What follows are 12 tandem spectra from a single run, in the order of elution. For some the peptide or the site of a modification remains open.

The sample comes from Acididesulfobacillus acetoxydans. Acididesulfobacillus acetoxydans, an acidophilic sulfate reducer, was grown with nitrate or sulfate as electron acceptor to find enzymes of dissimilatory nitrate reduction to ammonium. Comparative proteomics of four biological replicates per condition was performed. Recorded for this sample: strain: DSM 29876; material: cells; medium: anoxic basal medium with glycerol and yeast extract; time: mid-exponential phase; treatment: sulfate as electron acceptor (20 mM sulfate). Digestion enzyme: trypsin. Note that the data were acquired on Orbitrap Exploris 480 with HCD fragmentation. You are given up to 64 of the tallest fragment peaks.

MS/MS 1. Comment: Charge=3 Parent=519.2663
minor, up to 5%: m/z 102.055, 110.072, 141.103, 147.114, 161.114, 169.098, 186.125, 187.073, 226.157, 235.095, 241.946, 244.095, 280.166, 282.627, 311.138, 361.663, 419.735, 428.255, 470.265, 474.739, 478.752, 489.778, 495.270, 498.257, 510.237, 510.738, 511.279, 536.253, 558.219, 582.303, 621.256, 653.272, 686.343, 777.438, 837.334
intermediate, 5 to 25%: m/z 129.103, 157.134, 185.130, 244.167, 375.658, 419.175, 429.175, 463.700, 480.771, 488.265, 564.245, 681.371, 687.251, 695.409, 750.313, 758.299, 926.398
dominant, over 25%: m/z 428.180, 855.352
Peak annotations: nothing assigned
Top candidate: not identified
Measured neutral mass: 1554.777 Da

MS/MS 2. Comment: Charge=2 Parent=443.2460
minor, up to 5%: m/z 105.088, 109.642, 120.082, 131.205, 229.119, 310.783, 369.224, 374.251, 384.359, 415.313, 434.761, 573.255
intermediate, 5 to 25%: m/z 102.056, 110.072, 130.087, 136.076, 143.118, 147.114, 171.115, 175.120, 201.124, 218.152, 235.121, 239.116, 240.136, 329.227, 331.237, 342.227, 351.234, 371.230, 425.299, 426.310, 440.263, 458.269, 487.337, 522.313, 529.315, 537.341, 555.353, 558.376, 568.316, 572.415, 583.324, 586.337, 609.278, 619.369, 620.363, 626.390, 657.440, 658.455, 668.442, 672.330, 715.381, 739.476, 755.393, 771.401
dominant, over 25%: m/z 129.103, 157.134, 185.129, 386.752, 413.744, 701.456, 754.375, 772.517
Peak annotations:
  129.103 y1-H2O
  130.087 y1-NH3
  147.114 y1
  201.124 y2-NH3
  218.152 y2
  374.251 y3
  487.337 y4
  558.376 y5
Top candidate: DPDALRAK
Reliability: very likely, 85%
Mods: none; Chemical formula: C37H64N12O13; Source protein: Pyruvate, phosphate dikinase (DEACI_1288, A0A8S0X7P4); Protein positions: 642-649; Species: Acididesulfobacillus acetoxydans; Measured neutral mass: 884.477 Da; Residues whose order the peaks leave open: D1-D3

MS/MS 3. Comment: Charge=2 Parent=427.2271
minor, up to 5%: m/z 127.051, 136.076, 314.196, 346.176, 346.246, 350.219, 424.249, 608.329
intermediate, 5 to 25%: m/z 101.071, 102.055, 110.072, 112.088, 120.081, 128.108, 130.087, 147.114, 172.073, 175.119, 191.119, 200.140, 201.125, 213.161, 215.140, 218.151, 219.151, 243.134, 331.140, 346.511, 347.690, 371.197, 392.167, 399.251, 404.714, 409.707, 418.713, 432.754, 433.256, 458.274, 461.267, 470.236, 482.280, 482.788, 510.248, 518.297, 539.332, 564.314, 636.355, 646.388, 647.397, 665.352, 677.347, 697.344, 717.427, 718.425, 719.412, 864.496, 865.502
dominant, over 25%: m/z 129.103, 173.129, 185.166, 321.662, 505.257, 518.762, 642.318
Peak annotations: nothing assigned
Top candidate: unassigned
Measured neutral mass: 852.440 Da
A peptide near this m/z would explain some peaks: TVLVFAKGDKAK (3+), giving y1 147.114, b2 201.125, y2 218.151, y3 346.246, y5 518.297, y6 646.388, y7 717.427, y8 864.496

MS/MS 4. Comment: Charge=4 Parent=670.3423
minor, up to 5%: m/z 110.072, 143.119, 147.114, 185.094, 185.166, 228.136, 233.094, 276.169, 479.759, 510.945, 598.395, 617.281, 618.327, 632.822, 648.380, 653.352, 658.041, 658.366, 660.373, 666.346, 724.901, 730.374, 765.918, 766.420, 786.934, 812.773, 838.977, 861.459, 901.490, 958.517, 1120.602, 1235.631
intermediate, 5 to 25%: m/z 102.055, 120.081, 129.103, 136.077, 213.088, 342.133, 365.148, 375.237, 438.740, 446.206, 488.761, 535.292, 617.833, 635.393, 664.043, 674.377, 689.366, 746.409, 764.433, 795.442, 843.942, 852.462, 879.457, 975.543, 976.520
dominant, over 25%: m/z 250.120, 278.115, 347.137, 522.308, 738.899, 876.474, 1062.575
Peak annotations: nothing assigned
Top candidate: none found
Measured neutral mass: 2677.340 Da
A peptide near this m/z would explain some peaks: NYSVPMIGSMIK (2+), giving y1 147.114, b2 278.115, b3 365.148, y5 535.292, y6 648.380, y8 876.474, y9 975.543, y10 1062.575

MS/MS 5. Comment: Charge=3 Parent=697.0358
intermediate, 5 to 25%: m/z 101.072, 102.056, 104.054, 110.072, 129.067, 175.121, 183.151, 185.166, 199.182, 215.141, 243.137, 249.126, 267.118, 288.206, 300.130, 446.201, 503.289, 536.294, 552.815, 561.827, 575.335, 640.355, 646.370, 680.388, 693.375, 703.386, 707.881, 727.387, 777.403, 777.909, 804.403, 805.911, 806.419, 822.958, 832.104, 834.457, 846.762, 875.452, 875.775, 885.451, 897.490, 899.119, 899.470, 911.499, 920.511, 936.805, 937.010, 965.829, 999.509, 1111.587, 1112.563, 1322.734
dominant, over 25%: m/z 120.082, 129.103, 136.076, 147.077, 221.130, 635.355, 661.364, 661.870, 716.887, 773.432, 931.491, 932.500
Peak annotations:
  104.054 immonium M
  110.072 immonium H
  136.076 immonium Y
  175.121 y1
  267.118 a2
  503.289 y4
  536.294 b4
  640.355 y5
  661.364 y12++
  661.870 y12++ 13C
  777.403 y14++
  777.909 y14++ 13C
  897.490 y8
  1111.587 y10
Top candidate: MYKLTMPLDVGSLHLTNR
Reliability: likely, 80%
Measured neutral mass: 2088.086 Da

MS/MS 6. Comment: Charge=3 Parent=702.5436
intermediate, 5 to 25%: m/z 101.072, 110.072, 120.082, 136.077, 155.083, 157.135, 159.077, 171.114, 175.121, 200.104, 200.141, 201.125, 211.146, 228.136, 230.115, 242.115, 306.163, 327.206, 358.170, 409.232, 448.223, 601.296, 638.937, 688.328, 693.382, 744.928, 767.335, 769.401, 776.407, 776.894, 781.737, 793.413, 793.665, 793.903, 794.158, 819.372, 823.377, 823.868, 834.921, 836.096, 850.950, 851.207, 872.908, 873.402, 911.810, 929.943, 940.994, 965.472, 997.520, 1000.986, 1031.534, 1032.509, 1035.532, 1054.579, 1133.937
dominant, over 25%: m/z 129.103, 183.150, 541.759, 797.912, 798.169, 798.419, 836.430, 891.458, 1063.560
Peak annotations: nothing assigned
Top candidate: no reliable match
Measured neutral mass: 2104.609 Da

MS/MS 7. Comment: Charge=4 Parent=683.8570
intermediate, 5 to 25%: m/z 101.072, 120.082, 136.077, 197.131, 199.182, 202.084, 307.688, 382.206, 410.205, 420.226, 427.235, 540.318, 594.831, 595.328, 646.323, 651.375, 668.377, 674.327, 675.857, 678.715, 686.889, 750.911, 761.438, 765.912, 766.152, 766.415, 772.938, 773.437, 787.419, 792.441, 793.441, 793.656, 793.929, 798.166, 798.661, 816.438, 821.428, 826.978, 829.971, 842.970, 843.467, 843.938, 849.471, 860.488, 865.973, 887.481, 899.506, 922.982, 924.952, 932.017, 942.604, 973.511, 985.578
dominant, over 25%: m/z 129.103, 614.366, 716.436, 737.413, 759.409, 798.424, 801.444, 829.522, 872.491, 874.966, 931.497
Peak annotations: nothing assigned
Top candidate: no peptide assigned
Measured neutral mass: 2731.399 Da
A peptide near this m/z would explain some peaks: KYQPEIILM[Oxidation]GATAIGRDVFPAVATR (4+), giving b3 420.226, y6 614.366, b5 646.323, b6 759.409, b7 872.491, b8 985.578

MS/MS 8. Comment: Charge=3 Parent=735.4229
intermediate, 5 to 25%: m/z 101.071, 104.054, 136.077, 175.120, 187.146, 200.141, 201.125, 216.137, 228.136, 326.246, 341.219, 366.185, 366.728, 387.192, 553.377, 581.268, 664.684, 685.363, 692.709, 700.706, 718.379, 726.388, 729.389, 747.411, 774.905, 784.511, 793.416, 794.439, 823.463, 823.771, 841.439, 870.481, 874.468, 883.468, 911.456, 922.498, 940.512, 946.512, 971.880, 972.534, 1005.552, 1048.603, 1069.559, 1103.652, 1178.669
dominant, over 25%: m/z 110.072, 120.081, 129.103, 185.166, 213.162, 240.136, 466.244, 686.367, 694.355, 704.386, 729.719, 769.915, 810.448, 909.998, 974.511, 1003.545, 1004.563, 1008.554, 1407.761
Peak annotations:
  104.054 immonium M
  110.072 immonium H
  175.120 y1
  185.166 a2
  213.162 b2
  326.246 b3
  341.219 internal ILN
  553.377 b5
  704.386 y12++
  769.915 y13++
  874.468 y15-H2O++
  883.468 y15++
  922.498 y8-H2O
  940.512 y8
  1069.559 y9
  1407.761 y12
Top candidate: LVILNLMPAK[Acetyl]EATETHLLR
Reliability: near certain, 98%
Mods: acetylation on K10; Chemical formula: C99H170N26O28S; Source protein: Homoserine O-acetyltransferase (metAA, A0A8S0VXQ6); Protein positions: 38-56; Species: Acididesulfobacillus acetoxydans; Measured neutral mass: 2203.247 Da; Residues whose order the peaks leave open: L1-V2, P8-K10, A12-L18
Likely interfering peptide: EKEAQAIEQAVSKVLDAGYR (3+), giving b3 387.192, y4 466.244, y5 581.268, y6 694.355, y9 1008.554

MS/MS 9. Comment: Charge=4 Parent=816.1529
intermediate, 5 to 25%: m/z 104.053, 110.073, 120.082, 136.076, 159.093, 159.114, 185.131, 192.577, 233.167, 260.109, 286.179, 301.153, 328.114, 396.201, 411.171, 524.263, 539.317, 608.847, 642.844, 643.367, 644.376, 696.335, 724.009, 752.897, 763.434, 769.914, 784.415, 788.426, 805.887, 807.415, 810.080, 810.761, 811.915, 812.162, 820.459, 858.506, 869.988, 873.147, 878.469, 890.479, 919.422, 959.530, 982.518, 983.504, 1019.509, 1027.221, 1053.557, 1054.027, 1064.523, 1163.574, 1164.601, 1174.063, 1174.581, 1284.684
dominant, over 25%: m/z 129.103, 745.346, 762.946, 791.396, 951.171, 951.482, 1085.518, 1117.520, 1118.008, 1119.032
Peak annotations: nothing assigned
Top candidate: none found
Measured neutral mass: 3260.582 Da

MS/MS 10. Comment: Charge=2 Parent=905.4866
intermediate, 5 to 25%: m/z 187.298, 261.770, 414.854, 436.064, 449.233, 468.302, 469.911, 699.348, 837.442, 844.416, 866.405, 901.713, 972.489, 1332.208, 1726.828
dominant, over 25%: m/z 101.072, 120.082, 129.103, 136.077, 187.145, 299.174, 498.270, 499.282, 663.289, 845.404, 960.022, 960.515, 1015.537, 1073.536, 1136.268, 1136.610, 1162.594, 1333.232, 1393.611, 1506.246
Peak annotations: nothing assigned
Top candidate: not identified
Measured neutral mass: 1808.959 Da

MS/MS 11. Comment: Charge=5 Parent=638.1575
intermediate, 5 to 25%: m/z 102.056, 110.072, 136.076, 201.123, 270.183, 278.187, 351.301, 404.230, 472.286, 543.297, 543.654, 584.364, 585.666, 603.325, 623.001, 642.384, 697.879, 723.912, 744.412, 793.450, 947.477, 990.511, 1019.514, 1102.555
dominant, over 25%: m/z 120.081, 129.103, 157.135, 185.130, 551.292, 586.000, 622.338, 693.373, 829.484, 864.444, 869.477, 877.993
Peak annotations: nothing assigned
Top candidate: unassigned
Measured neutral mass: 3185.751 Da

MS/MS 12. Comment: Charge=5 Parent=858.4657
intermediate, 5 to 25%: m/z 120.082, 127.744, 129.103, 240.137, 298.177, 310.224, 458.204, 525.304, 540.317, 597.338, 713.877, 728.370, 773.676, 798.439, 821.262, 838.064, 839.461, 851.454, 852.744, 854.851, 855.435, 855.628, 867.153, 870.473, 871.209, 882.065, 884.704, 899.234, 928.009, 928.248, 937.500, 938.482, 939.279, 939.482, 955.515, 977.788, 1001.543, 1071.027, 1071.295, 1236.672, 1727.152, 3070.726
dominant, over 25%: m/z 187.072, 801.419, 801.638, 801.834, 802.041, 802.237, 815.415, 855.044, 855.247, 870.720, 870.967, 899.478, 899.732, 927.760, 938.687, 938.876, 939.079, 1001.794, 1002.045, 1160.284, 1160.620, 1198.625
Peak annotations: nothing assigned
Top candidate: none found
Measured neutral mass: 4287.292 Da